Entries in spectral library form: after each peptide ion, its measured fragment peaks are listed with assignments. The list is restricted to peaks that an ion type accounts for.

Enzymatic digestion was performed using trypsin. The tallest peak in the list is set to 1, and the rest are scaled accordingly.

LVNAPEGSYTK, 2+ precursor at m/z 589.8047
(102.055,0.18)(E immonium) (136.079,0.13)(Y immonium) (185.163,1.00)(a2) (555.280,0.29)(y5) (666.309,0.92)(y6-H2O) (684.325,0.14)(y6)
(763.366,0.20)(y7-H2O) (781.376,0.29)(y7) (852.409,0.31)(y8) (949.419,0.17)(y9-NH3) (966.453,0.93)(y9) (1065.516,0.10)(y10)
Probability correct: 99%

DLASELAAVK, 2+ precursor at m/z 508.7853
(102.055,0.01)(E immonium) (129.102,0.12)(y1-H2O) (130.085,0.04)(y1-NH3) (171.113,0.01)(int(AV)) (201.123,1.00)(a2) (217.082,0.02)(int(SE))
(229.118,0.27)(b2) (246.181,0.04)(y2) (256.166,0.02)(int(LAA)) (270.109,0.02)(int(ASE-H2O)) (288.117,0.02)(int(ASE)) (300.155,0.04)(b3)
(317.219,0.07)(y3) (330.168,0.02)(int(SEL)) (388.256,0.07)(y4) (401.203,0.06)(int(LASE)) (501.339,0.07)(y5) (630.379,0.08)(y6)
(717.414,0.29)(y7) (770.437,0.04)(y8-H2O) (788.452,0.47)(y8)
Probability correct: 99%

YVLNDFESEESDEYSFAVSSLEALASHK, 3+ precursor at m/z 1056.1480
(120.081,0.37)(F immonium) (136.075,0.46)(Y immonium) (200.139,0.12)(int(LN-CO)) (228.134,0.11)(int(LN)) (235.142,0.49)(a2) (263.138,0.43)(b2)
(284.166,0.07)(y2) (343.161,0.17)(int(LND)) (371.204,0.12)(y3) (376.218,0.08)(b3) (442.238,0.20)(y4) (555.317,0.12)(y5)
(588.269,0.06)(b5-NH3) (605.294,0.09)(b5) (626.363,0.16)(y6) (752.361,0.05)(b6) (755.403,0.22)(y7) (864.377,0.06)(b7-NH3)
(868.491,0.15)(y8) (881.404,0.12)(b7) (955.524,0.31)(y9) (1024.547,0.08)(y10-H2O) (1042.553,1.00)(y10) (1097.481,0.07)(b9)
(1141.618,0.50)(y11) (1212.659,0.41)(y12) (1226.519,0.09)(b10) (1359.727,0.25)(y13) (1428.608,0.04)(b12) (1446.758,0.27)(y14)
(1557.620,0.09)(b13) (1609.820,0.09)(y15) (1789.730,0.11)(b15-H2O) (1807.737,0.05)(b15) (1940.938,0.10)(y18) (2069.986,0.12)(y19)
(2199.016,0.10)(y20) (2268.040,0.05)(y21-H2O) (2286.013,0.32)(y21) (2397.085,0.09)(y22-H2O) (2415.083,0.28)(y22) (2562.161,0.23)(y23)
(2677.204,0.21)(y24) (2773.233,0.07)(y25-H2O) (2791.250,0.31)(y25) (2886.330,0.06)(y26-H2O) (2904.331,0.31)(y26)
Probability correct: 99%

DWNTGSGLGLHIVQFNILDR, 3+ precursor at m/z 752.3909
(110.071,0.22)(H immonium) (120.081,0.26)(F immonium) (175.119,0.27)(y1) (216.097,0.11)(int(NT)) (251.150,0.07)(int(LH)) (274.119,0.95)(a2)
(302.117,0.55)(b2) (308.172,0.07)(int(GLH)) (403.230,0.08)(y3) (416.157,0.10)(b3) (630.362,0.13)(y5) (777.427,0.27)(y6)
(888.457,0.06)(y7-NH3) (905.486,0.47)(y7) (1004.552,1.00)(y8) (1117.636,0.63)(y9) (1120.514,0.06)(b11-H2O) (1254.696,0.90)(y10)
(1367.774,0.07)(y11) (1424.809,0.38)(y12) (1537.884,0.08)(y13) (1594.906,0.23)(y14) (1681.945,0.33)(y15) (1720.941,0.09)(y16-H2O)
(1738.962,0.78)(y16) (1821.986,0.09)(y17-H2O) (1840.009,0.71)(y17) (1937.031,0.61)(y18-NH3) (1954.053,0.86)(y18)
Probability correct: 99%

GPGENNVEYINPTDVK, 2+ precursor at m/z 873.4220
(129.102,1.00)(y1-H2O) (136.076,0.03)(Y immonium) (147.113,0.08)(y1) (212.103,0.02)(b3) (246.180,0.04)(y2) (361.208,0.02)(y3)
(398.167,0.01)(int(PGEN)) (438.163,0.01)(b5-NH3) (559.309,0.14)(y5) (637.325,0.02)(y11-H2O++) (651.273,0.05)(b7-NH3) (656.329,0.01)(y6-NH3)
(668.300,0.02)(b7) (673.353,0.09)(y6) (780.314,0.02)(b8-NH3) (786.436,0.05)(y7) (797.345,0.02)(b8) (949.500,0.08)(y8)
(960.414,0.02)(b9) (1060.527,0.02)(y9-H2O) (1073.492,0.02)(b10) (1078.541,0.15)(y9) (1177.606,0.06)(y10) (1688.802,0.02)(y15)
Probability correct: 99%